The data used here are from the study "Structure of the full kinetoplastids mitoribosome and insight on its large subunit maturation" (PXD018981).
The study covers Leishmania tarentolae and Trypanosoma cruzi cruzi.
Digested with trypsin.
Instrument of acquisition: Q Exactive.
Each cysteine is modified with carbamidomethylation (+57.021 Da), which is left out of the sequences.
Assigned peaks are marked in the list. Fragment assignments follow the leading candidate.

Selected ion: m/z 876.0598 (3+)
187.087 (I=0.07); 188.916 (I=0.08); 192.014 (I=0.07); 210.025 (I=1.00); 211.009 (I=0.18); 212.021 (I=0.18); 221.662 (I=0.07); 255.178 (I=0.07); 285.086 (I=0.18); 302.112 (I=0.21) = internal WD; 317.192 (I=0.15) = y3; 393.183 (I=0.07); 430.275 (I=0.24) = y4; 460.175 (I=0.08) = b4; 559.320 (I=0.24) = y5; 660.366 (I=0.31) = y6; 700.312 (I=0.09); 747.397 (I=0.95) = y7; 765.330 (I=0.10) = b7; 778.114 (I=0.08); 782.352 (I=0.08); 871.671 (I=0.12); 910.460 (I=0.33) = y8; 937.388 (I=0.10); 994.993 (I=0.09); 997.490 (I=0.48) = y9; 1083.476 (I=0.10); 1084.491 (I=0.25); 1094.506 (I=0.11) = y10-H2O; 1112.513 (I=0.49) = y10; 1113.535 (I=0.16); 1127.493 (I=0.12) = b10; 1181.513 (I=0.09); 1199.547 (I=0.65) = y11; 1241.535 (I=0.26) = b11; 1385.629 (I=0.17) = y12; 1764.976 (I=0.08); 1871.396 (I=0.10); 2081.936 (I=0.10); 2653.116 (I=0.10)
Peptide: SAWDPAHFNTNWSDSYSTEIAAR
Chance of being right: 99%
Modifications: none
Calculated mass: 2625.1520 Da
Bond coverage: 13 of 22
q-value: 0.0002
Order not shown by the fragments: S1-D4, P5-H7, F8-T10, A21-R23